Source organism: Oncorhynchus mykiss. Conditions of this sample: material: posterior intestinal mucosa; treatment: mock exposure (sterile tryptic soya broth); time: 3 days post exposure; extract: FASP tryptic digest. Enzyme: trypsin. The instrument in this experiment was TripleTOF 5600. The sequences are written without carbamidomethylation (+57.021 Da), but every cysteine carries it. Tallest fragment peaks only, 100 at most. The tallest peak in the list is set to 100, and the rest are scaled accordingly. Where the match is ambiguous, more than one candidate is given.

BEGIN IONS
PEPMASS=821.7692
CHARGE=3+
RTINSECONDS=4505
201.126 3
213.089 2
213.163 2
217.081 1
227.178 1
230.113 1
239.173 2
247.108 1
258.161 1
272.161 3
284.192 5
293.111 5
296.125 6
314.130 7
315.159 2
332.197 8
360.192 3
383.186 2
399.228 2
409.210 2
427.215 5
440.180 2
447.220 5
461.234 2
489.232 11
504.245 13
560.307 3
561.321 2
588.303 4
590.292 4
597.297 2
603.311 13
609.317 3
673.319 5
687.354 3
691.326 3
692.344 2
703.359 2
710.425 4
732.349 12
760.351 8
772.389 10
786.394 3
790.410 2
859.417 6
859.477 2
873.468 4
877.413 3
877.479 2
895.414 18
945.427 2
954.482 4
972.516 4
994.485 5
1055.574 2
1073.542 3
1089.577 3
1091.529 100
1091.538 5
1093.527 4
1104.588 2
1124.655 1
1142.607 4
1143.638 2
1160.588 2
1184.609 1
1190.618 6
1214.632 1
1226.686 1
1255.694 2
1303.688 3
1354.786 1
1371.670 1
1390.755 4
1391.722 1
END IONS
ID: GLLPDTLYTVSLVPVYEVGDGQK
Confidence: very strong
PTMs: none
Share of listed intensity explained: 35%
Bond coverage: 12 of 22
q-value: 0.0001
Measured neutral mass: 2462.286 Da
Residues the ladder does not order: G1-L3, P4-Y8, T9-S11, G21-K23
Marked peaks: b3 = 284.192, y3 = 332.197, int PVY = 360.192, y4 = 447.220, y9-NH3(2+) = 489.232, y5 = 504.245, int PVYEV = 588.303, y6 = 603.311, y13-NH3(2+) = 687.354, int PDTLYT = 691.326, y7 = 732.349, b8 = 873.468, y8-H2O = 877.413, y8 = 895.414, y9 = 994.485, b10-H2O = 1055.574, y10-H2O = 1073.542, y10 = 1091.538, b11-H2O = 1142.607, y11 = 1190.618, b12-H2O = 1255.694, y12 = 1303.688, b13-H2O = 1354.786